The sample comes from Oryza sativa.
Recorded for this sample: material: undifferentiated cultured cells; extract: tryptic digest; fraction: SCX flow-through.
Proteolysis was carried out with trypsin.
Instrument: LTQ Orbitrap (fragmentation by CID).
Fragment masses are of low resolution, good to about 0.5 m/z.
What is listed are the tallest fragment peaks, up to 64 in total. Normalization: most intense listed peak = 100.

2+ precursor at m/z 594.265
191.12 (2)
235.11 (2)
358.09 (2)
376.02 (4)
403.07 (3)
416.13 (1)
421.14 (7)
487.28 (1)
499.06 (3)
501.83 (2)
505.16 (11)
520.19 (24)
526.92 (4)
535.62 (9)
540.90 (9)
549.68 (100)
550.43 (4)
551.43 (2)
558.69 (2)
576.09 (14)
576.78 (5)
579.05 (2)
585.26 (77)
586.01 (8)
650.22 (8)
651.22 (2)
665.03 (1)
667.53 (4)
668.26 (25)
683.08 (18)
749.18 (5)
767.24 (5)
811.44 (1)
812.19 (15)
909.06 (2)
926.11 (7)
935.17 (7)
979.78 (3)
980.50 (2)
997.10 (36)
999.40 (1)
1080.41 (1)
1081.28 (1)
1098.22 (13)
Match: YAGEVYENATA
Reliability: almost certain
Molecular formula: C52H74N12O20
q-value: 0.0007
Protein's organism: Oryza sativa
Order taken from the database: Y1-A2, G3-E4
Ions assigned:
- 191.12: y2
- 235.11: b2
- 358.09: y4-H2O
- 376.02: y4
- 403.07: b4-H2O
- 421.14: b4
- 505.16: y5
- 520.19: b5
- 585.26: precursor-H2O++
- 650.22: y6-H2O
- 668.26: y6
- 683.08: b6
- 749.18: y7-H2O
- 767.24: y7
- 812.19: b7
- 926.11: b8
- 935.17: y9-H2O
- 997.10: b9
- 1098.22: b10